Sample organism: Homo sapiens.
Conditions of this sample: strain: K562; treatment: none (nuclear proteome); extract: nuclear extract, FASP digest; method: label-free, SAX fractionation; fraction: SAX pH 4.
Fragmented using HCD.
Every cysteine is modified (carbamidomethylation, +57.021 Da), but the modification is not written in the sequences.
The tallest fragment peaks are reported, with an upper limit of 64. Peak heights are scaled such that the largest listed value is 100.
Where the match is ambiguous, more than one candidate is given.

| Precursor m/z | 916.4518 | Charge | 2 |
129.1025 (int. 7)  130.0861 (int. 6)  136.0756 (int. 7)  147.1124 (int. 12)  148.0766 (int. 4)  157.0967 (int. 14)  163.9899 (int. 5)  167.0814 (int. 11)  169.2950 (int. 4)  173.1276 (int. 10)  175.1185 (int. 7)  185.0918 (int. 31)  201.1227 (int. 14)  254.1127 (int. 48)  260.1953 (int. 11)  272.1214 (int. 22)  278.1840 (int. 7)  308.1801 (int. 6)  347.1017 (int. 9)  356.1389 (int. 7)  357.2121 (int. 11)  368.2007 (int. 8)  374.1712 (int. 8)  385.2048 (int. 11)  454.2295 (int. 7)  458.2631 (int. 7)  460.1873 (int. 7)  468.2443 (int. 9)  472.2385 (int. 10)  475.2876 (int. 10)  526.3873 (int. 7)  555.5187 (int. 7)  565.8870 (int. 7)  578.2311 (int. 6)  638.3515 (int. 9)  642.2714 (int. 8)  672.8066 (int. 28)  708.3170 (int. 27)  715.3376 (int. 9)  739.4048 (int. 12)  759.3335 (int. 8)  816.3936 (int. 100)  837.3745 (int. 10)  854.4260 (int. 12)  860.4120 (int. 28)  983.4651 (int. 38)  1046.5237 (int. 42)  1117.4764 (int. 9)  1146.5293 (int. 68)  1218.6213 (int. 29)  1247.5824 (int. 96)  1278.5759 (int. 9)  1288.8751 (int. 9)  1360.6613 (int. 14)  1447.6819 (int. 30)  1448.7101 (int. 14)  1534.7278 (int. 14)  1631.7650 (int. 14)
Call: ISPSSLTYEDTYNTLK
Estimated probability: 0.99
Calculated monoisotopic mass: 1830.8887 Da; Precursor error: +0.2 ppm; Taxon: Homo sapiens; Neutral mass: 1830.889 Da; Order taken from the database: I1-S2, N13-T14
Interpreted peaks:
y14 2+: 816.3936
y10: 1247.5824
y9: 1146.5293
int(SPS-H2O): 254.1127
y8: 983.4651
int(SP): 185.0918
y12: 1447.6819
int(SPS): 272.1214
y11: 1360.6613
int(SP-CO): 157.0967
y13: 1534.7278
y14: 1631.7650
b2: 201.1227
y6: 739.4048
y7: 854.4260
y1: 147.1124
int(SP-H2O): 167.0814
a4: 357.2121
b4: 385.2048
y2: 260.1953
b5: 472.2385
y4: 475.2876
a2: 173.1276
y5: 638.3515
y12-H2O 2+: 715.3376
b5-H2O: 454.2295
y4-NH3: 458.2631
immonium Y: 136.0756
y1-H2O: 129.1025
y1-NH3: 130.0861